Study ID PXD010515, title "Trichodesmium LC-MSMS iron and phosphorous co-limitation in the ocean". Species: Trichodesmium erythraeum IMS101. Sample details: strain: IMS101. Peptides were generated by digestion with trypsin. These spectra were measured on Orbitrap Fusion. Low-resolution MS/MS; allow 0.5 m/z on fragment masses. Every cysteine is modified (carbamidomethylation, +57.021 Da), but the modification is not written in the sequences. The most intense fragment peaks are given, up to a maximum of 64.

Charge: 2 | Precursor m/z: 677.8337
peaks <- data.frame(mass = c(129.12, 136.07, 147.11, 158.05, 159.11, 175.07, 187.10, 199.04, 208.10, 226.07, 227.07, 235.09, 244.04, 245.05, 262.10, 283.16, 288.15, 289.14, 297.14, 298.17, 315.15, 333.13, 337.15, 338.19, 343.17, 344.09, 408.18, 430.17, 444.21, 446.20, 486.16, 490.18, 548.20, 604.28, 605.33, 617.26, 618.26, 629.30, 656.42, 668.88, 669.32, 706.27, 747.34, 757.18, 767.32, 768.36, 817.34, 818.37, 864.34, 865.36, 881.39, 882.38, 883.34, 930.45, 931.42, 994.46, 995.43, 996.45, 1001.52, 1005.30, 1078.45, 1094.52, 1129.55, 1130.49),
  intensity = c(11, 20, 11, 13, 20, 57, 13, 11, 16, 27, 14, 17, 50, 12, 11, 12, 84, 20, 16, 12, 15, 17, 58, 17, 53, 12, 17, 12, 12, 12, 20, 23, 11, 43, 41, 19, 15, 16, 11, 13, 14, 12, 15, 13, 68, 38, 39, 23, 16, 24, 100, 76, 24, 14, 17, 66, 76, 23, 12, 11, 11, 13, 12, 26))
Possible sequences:
1. SSSVLNYNSDLR	99%
Modified residues: none; Chemical formula: C56H91N17O22; Theoretical neutral mass: 1353.6525 Da; Intensity explained: 44%; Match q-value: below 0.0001; Protein match: O-methyltransferase, family 3 (Tery_3263, Q10ZE9); Taxon: Trichodesmium erythraeum; Stretches of unproven order: S9-D10, L11-R12
Ions assigned: 136.07 imm(Y); 147.11 a2; 158.05 y1-17 or b2-17; 175.07 y1 or b2; 244.04 b3-18; 262.10 b3; 288.15 y2; 333.13 a4; 343.17 b4-18; 446.20 a5; 490.18 y4; 604.28 y5; 668.88 p-18^2; 767.32 y6; 768.36 y6 13C; 864.34 y7-17; 865.36 b8; 881.39 y7; 994.46 y8